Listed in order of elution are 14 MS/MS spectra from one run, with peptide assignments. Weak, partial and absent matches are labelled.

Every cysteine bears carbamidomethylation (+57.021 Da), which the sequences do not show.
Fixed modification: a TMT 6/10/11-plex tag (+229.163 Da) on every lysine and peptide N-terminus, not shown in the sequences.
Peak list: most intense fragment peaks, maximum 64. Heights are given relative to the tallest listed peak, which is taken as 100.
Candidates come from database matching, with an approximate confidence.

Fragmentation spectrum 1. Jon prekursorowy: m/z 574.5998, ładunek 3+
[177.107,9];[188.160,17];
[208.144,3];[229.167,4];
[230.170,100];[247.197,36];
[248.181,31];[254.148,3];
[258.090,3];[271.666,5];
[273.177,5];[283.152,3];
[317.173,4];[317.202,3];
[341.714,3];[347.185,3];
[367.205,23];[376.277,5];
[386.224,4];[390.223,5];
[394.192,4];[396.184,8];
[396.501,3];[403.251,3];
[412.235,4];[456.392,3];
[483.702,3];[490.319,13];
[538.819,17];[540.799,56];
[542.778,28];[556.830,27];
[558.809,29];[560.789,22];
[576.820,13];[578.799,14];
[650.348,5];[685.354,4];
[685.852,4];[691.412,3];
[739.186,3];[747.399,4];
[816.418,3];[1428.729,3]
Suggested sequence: SS[Phospho]RPAS[Phospho]PCNK
Probability: 85%
Organism: Homo sapiens
What each peak is:
mz,ion
230.170,whole tag
271.666,b3-H3PO4++
317.202,b1
376.277,y1
386.224,b2-H3PO4
396.184,b5-NH3++
490.319,y2
650.348,y3
747.399,y4
816.418,y5-H3PO4

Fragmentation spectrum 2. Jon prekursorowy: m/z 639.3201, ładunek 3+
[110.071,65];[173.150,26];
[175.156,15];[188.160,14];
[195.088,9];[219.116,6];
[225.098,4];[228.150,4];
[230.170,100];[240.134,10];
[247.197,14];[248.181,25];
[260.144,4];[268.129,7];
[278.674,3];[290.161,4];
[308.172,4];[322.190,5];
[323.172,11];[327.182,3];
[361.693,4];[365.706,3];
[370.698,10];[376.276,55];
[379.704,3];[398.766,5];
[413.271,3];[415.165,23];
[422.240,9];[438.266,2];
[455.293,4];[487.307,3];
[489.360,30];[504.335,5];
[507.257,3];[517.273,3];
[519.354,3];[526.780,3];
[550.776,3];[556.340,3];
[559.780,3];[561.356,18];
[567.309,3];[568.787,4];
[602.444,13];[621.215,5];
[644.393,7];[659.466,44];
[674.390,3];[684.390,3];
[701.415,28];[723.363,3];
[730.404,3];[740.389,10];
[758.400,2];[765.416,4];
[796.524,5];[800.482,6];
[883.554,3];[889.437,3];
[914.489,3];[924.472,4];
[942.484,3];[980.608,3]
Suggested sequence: S[Phospho]RES[Phospho]SPSHGLLK
Probability: 35%
Alternative assignments: S[Phospho]RESS[Phospho]PSHGLLK (confidence 30%); S[Phospho]RESSPS[Phospho]HGLLK (confidence 25%); SRES[Phospho]S[Phospho]PSHGLLK (confidence 5%)
Positional isomers that this scan does not fully resolve.
Organism: Homo sapiens
What each peak is (top candidate):
mz,ion
110.071,imm. H
228.150,b2-H3PO4++
230.170,whole tag
308.172,HGL internal
376.276,y1
398.766,y5++
455.293,b2-H3PO4
489.360,y2
602.444,y3
659.466,y4
796.524,y5
883.554,y6
980.608,y7

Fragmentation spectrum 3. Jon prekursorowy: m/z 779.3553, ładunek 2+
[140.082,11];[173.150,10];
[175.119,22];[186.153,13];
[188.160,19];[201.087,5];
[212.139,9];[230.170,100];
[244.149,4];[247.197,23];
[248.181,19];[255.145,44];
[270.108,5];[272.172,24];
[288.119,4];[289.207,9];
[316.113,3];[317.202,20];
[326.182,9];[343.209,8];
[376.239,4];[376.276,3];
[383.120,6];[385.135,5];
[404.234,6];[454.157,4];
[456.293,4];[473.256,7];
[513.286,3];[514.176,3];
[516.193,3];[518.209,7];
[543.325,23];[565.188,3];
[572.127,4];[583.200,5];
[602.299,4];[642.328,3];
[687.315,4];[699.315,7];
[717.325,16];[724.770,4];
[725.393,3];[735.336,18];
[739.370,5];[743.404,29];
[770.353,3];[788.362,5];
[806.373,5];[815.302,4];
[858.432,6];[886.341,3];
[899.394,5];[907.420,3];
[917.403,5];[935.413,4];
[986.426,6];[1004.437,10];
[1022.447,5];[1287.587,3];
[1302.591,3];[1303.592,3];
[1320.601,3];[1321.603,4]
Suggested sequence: SSS[Phospho]EDAESLAPR
Probability: 98%
Organism: Homo sapiens
What each peak is:
mz,ion
175.119,y1
201.087,AE internal
230.170,whole tag
255.145,y2-NH3
270.108,AES-H2O internal
272.172,y2
288.119,AES internal
289.207,a1
316.113,EDA internal
317.202,b1
326.182,y3-NH3
343.209,y3
376.239,a2
404.234,b2
456.293,y4
473.256,b3-H3PO4
543.325,y5
602.299,b4-H3PO4
717.325,b5-H3PO4
725.393,y7-H2O
743.404,y7
770.353,precursor-H2O++
788.362,b6-H3PO4
815.302,b5
858.432,y8
886.341,b6
917.403,b7-H3PO4
1004.437,b8-H3PO4

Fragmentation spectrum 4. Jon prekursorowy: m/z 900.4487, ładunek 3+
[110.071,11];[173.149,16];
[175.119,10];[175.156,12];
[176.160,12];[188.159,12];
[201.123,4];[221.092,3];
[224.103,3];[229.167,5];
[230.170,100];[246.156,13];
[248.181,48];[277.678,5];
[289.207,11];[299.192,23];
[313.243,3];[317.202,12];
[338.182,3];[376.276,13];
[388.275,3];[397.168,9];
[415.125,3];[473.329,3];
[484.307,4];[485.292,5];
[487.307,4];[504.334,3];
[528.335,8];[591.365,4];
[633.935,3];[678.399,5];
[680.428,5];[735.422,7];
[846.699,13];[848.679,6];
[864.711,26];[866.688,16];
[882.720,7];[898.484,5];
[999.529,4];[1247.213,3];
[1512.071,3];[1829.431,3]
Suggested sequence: S[Phospho]PVGKS[Phospho]PPSTGSTYGSSQK
Probability: 40%
Alternative assignments: S[Phospho]PVGKSPPS[Phospho]TGSTYGSSQK (confidence 10%); S[Phospho]PVGKSPPSTGS[Phospho]TYGSSQK (confidence 10%); S[Phospho]PVGKSPPST[Phospho]GSTYGSSQK (confidence 5%)
Positional isomers that this scan does not fully resolve.
What each peak is (top candidate):
mz,ion
230.170,whole tag
376.276,y1
397.168,b1
487.307,y2-NH3
504.334,y2
591.365,y3
678.399,y4
735.422,y5
898.484,y6
999.529,y7

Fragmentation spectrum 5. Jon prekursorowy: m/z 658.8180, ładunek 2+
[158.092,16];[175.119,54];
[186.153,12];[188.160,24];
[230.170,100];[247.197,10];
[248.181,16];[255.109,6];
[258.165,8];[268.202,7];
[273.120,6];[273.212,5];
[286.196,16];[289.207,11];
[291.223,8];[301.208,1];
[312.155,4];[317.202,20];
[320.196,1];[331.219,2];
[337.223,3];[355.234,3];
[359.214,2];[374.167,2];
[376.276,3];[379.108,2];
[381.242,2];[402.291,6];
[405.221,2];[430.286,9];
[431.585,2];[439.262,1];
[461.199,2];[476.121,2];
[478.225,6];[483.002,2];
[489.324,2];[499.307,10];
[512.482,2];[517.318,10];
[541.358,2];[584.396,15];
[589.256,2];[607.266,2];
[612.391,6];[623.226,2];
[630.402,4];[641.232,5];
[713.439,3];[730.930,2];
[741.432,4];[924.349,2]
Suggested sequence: SLS[Phospho]LESTDR
Probability: 98%
Organism: Homo sapiens
What each peak is:
mz,ion
158.092,y1-NH3
175.119,y1
230.170,whole tag
273.120,y2-NH3
289.207,a1
317.202,b1
374.167,y3-NH3
402.291,a2
430.286,b2
461.199,y4-NH3
478.225,y4
499.307,b3-H3PO4
589.256,y5-H2O
607.266,y5
612.391,b4-H3PO4
741.432,b5-H3PO4

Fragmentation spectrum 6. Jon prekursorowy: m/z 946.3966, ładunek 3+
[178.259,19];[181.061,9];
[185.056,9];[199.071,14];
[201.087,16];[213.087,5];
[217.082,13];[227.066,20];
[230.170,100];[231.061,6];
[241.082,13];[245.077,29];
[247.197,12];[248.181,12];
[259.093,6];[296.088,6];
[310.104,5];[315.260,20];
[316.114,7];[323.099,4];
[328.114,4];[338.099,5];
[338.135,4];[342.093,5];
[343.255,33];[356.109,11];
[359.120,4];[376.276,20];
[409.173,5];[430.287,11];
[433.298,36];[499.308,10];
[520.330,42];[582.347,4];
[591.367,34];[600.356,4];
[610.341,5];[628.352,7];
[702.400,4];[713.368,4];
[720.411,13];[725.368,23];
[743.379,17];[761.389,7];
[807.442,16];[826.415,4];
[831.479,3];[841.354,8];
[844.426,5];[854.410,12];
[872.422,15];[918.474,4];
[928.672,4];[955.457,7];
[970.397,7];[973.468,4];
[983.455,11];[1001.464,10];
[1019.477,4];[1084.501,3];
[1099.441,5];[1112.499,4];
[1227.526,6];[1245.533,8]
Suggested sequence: LSS[Phospho]EDEEEDEAEDDQSEASGK
Probability: 95%
Organism: Homo sapiens
What each peak is:
mz,ion
199.071,SE-H2O internal
201.087,EA internal
217.082,SE internal
227.066,ED-H2O internal
230.170,whole tag
231.061,DD internal
241.082,EE-H2O internal
245.077,ED internal
259.093,EE internal
315.260,a1
316.114,DEA internal
343.255,b1
359.120,DDQ internal
376.276,y1
430.287,b2
433.298,y2
499.308,b3-H3PO4
520.330,y3
591.367,y4
628.352,b4-H3PO4
702.400,y5-H2O
720.411,y5
743.379,b5-H3PO4
807.442,y6
841.354,b5
872.422,b6-H3PO4
918.474,y7-NH3
970.397,b6
1001.464,b7-H3PO4
1099.441,b7
1245.533,b9-H3PO4

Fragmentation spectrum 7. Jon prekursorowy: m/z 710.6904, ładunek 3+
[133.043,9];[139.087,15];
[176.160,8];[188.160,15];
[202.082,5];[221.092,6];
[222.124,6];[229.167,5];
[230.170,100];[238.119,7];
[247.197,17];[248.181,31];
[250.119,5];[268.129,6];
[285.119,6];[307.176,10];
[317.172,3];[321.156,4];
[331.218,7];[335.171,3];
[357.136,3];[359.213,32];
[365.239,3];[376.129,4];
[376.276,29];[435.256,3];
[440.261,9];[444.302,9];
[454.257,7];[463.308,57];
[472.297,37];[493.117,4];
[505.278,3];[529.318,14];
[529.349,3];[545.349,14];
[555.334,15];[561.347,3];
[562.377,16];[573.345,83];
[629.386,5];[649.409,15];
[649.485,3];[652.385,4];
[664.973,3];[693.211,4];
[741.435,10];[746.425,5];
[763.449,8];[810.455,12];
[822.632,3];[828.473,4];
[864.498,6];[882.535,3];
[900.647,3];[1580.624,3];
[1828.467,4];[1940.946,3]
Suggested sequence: ELTPAS[Phospho]PTCTNSVSK
Probability: 90%
Alternative assignments: ELTPASPT[Phospho]CTNSVSK (confidence 5%)
Positional isomers that this scan does not fully resolve.
Organism: Homo sapiens
What each peak is (top candidate):
mz,ion
133.043,imm. C(cam)
202.082,NS internal
230.170,whole tag
331.218,a1
359.213,b1
376.129,CTN internal
376.276,y1
444.302,a2
463.308,y2
472.297,b2
545.349,a3
555.334,b3-H2O
562.377,y3
573.345,b3
649.409,y4
652.385,b4-H2O
741.435,b5
746.425,y5-NH3
763.449,y5
810.455,b6-H3PO4
864.498,y6

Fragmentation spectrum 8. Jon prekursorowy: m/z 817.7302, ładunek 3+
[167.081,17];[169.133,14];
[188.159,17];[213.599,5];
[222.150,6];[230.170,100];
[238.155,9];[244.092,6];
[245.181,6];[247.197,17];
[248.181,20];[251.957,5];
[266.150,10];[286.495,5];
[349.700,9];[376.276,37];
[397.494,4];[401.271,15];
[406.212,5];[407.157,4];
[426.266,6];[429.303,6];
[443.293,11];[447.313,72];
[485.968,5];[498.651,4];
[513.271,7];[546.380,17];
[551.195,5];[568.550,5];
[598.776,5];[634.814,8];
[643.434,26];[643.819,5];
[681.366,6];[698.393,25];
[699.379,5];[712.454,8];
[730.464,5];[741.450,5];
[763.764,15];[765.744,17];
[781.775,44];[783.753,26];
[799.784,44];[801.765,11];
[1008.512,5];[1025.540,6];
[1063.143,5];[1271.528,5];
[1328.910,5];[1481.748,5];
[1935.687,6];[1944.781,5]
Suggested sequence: GRWS[Phospho]PTESSSAS[Phospho]VSPVAK
Probability: 50%
Alternative assignments: GRWS[Phospho]PTESSSASVS[Phospho]PVAK (confidence 30%); GRWS[Phospho]PTESS[Phospho]SASVSPVAK (confidence 5%); GRWS[Phospho]PTESSS[Phospho]ASVSPVAK (confidence 5%)
Positional isomers that this scan does not fully resolve.
Organism: Homo sapiens
What each peak is (top candidate):
mz,ion
222.150,b2++
230.170,whole tag
349.700,b4-H3PO4++
376.276,y1
426.266,b2-NH3
429.303,y2-H2O
443.293,b2
447.313,y2
513.271,b7-H3PO4++
546.380,y3
643.434,y4
643.819,b10-H3PO4++
698.393,b4-H3PO4
712.454,y5-H2O
730.464,y5
1025.540,b7-H3PO4

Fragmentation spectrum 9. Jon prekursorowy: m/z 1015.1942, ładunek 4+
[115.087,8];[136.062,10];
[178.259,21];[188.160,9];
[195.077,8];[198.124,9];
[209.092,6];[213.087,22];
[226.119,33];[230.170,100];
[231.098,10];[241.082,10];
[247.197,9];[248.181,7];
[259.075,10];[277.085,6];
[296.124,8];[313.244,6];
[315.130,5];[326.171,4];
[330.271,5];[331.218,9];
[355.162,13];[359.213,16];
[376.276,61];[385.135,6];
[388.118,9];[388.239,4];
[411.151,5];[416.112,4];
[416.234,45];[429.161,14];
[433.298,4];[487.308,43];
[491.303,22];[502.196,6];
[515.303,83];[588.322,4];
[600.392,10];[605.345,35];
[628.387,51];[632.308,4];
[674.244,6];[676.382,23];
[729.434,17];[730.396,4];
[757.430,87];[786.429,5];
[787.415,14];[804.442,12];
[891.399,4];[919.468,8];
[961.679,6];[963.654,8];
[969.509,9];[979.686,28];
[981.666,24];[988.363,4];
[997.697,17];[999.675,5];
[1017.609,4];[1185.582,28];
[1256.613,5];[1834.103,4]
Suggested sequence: EGVIEPDTDAPQEMGDENAEIT[Phospho]EEVMDQANDK
Probability: 90%
Organism: Homo sapiens
What each peak is:
mz,ion
198.124,PQ-CO internal
213.087,PD internal
226.119,PQ internal
230.170,whole tag
315.130,ENA internal
331.218,a1
355.162,PQE internal
359.213,b1
376.276,y1
388.239,a2
416.234,b2
429.161,PDTD internal
487.308,a3
491.303,y2
515.303,b3
588.322,y3-NH3
600.392,a4
605.345,y3
628.387,b4
676.382,y4
729.434,a5
757.430,b5
786.429,y5-H2O
787.415,y5-NH3
804.442,y5
919.468,y6
969.509,b7
1185.582,b9
1256.613,b10

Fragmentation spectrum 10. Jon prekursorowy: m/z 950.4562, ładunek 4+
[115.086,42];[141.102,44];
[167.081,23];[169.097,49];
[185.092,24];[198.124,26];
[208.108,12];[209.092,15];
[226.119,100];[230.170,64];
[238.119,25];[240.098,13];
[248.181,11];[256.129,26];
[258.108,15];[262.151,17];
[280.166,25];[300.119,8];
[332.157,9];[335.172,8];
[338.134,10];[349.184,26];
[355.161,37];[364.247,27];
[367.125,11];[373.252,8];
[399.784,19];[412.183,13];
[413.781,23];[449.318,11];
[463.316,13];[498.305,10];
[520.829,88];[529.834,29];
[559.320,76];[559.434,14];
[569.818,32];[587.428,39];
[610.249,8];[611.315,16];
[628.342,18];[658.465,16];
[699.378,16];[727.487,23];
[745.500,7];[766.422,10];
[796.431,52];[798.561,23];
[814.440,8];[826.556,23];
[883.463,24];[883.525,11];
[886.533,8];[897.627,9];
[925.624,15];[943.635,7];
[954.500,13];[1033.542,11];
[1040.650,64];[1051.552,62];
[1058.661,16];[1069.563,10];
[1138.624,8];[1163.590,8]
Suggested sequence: KAS[Phospho]VVDPSTESSPAPQEGSEQPASPAS[Phospho]PLSSR
Probability: 90%
Organism: Homo sapiens
What each peak is:
mz,ion
141.102,PA-CO internal
167.081,PS-H2O internal
169.097,PA internal
185.092,PS internal
198.124,PQ-CO internal
226.119,PQ internal
230.170,whole tag
238.119,SPA-H2O internal
240.098,QE-H2O internal
256.129,SPA internal
258.108,QE internal
262.151,y2
280.166,y5++
300.119,DPS internal
332.157,y3-NH3
349.184,y3
355.161,PQE internal
364.247,b3-H3PO4++
412.183,PQEG internal
413.781,b4-H3PO4++
463.316,b5-H3PO4++
520.829,b6-H3PO4++
559.320,y5
559.434,a1
569.818,b6++
587.428,b1
628.342,y6-H3PO4
658.465,b2
699.378,y7-H3PO4
727.487,b3-H3PO4
796.431,y8-H3PO4
826.556,b4-H3PO4
883.463,y9-H3PO4
925.624,b5-H3PO4
954.500,y10-H3PO4
1040.650,b6-H3PO4
1051.552,y11-H3PO4
1138.624,b6

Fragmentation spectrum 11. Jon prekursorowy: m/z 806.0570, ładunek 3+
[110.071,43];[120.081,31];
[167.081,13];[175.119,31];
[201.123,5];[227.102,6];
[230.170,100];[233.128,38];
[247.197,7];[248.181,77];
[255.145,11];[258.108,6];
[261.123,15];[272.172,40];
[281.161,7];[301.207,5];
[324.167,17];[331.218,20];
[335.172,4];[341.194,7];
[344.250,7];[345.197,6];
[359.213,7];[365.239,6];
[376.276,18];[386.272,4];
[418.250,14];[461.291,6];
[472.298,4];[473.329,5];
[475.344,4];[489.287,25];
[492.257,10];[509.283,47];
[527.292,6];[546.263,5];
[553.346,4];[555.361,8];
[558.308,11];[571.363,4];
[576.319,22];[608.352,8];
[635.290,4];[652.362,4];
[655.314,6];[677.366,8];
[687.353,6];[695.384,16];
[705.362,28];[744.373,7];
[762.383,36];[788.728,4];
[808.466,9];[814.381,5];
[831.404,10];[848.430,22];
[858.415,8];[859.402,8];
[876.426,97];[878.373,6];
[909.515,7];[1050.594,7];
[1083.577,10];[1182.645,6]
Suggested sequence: TSASEGNPYVSSTLSVPAS[Phospho]PR
Probability: 98%
Organism: Homo sapiens
What each peak is:
mz,ion
175.119,y1
201.123,LS internal
230.170,whole tag
233.128,PY-CO internal
255.145,y2-NH3
261.123,PY internal
272.172,y2
331.218,b1
341.194,y3-H3PO4
418.250,b2
461.291,a3
489.287,b3
509.283,y5-H3PO4
558.308,b4-H2O
576.319,b4
608.352,y6-H3PO4
677.366,a5
687.353,b5-H2O
695.384,y7-H3PO4
705.362,b5
744.373,b6-H2O
762.383,b6
808.466,y8-H3PO4
848.430,a7
858.415,b7-H2O
859.402,b7-NH3
876.426,b7
909.515,y9-H3PO4
1083.577,y11-H3PO4
1182.645,y12-H3PO4

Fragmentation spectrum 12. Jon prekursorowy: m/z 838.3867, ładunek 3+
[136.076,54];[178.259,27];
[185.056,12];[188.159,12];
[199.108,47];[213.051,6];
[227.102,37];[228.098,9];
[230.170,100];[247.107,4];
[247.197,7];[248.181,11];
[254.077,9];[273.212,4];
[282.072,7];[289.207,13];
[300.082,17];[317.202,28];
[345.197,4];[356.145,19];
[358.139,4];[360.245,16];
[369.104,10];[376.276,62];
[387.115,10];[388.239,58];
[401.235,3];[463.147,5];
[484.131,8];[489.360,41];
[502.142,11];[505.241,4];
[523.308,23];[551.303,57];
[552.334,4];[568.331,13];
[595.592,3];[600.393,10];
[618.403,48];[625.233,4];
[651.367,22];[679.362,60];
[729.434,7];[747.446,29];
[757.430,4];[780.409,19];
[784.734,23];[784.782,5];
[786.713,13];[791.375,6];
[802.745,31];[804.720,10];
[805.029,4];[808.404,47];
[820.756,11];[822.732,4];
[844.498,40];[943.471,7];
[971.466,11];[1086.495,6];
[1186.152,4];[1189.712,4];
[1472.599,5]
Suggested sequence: SAYQEYDS[Phospho]DSDVPEELK
Probability: 65%
Alternative assignments: SAYQEYDSDS[Phospho]DVPEELK (confidence 35%)
Positional isomers that this scan does not fully resolve.
Organism: Homo sapiens
What each peak is (top candidate):
mz,ion
136.076,imm. Y
199.108,PE-CO internal
227.102,PE internal
230.170,whole tag
289.207,a1
317.202,b1
356.145,PEE internal
360.245,a2
376.276,y1
388.239,b2
489.360,y2
523.308,a3
551.303,b3
600.393,y3-H2O
618.403,y3
651.367,a4
679.362,b4
729.434,y4-H2O
747.446,y4
780.409,a5
791.375,b5-NH3
808.404,b5
844.498,y5
943.471,a6
971.466,b6
1086.495,b7
1472.599,b11-H3PO4

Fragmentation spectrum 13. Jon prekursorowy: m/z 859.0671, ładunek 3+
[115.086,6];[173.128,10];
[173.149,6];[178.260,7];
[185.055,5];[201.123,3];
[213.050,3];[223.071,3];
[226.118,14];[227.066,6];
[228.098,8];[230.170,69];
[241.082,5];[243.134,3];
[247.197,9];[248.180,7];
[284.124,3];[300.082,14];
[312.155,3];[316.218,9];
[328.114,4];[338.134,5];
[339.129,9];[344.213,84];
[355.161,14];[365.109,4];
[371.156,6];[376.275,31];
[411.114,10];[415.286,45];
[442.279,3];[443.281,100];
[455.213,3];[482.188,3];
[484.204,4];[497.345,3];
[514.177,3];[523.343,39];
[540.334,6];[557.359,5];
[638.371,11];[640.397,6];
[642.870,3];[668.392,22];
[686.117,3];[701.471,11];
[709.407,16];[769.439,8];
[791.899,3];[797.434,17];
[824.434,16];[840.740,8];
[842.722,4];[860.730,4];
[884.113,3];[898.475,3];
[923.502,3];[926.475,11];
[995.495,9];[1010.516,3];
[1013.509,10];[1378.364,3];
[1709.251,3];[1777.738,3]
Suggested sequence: NVPQEESLEDS[Phospho]DVDADFK
Probability: 90%
Alternative assignments: NVPQEES[Phospho]LEDSDVDADFK (confidence 5%)
Positional isomers that this scan does not fully resolve.
Organism: Homo sapiens
What each peak is (top candidate):
mz,ion
173.128,SL-CO internal
201.123,SL internal
226.118,PQ internal
230.170,whole tag
243.134,LE internal
316.218,a1
344.213,b1
355.161,PQE internal
376.275,y1
415.286,a2
443.281,b2
484.204,PQEE internal
523.343,y2
540.334,b3
638.371,y3
640.397,a4
668.392,b4
709.407,y4
769.439,a5
797.434,b5
824.434,y5
923.502,y6
926.475,b6
995.495,b7-H2O
1013.509,b7

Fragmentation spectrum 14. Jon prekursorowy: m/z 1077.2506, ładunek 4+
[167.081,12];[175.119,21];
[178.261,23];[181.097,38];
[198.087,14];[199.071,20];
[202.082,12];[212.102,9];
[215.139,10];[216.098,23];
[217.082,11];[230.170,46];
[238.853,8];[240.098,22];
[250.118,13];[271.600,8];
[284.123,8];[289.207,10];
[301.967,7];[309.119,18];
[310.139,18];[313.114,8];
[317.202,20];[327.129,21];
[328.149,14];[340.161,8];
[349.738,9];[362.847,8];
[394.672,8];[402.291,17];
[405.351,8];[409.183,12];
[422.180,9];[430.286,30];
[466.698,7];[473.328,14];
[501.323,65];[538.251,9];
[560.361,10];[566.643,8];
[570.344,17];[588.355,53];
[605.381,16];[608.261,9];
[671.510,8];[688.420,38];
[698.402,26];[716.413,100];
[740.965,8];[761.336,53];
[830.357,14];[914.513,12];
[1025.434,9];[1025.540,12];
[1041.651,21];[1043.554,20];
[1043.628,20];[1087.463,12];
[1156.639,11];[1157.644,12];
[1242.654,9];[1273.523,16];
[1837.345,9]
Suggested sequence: SLASQPTELNSEVLEQSQQSTSLTFGEGAES[Phospho]PGGQSCR
Probability: 90%
Organism: Homo sapiens
What each peak is:
mz,ion
175.119,y1
198.087,SQ-H2O internal
199.071,SE-H2O internal
202.082,NS internal
212.102,PGG internal
215.139,LT internal
216.098,SQ internal
217.082,SE internal
230.170,whole tag
289.207,a1
310.139,PTE-H2O internal
317.202,b1
328.149,PTE internal
340.161,PGGQ internal
402.291,a2
422.180,y3
430.286,b2
473.328,a3
501.323,b3
560.361,a4
570.344,b4-H2O
588.355,b4
688.420,a5
698.402,b5-H2O
716.413,b5
761.336,y7
830.357,y8-H3PO4
914.513,b7
1025.540,b8-H2O
1043.554,b8
1087.463,y11-H3PO4
1156.639,b9
1157.644,b9 M+1
1273.523,y13-H3PO4

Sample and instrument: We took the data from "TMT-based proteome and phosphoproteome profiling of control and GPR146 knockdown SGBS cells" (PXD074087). organism=Homo sapiens. Recorded for this sample: strain: SGBS; material: preadipocyte cells; extract: TiO2-enriched phosphopeptides; multiplexed conditions: control and GPR146 knockdown, 3 replicates each. Enzyme used for proteolysis: trypsin. Fragmentation: HCD; instrument: Orbitrap Fusion Lumos.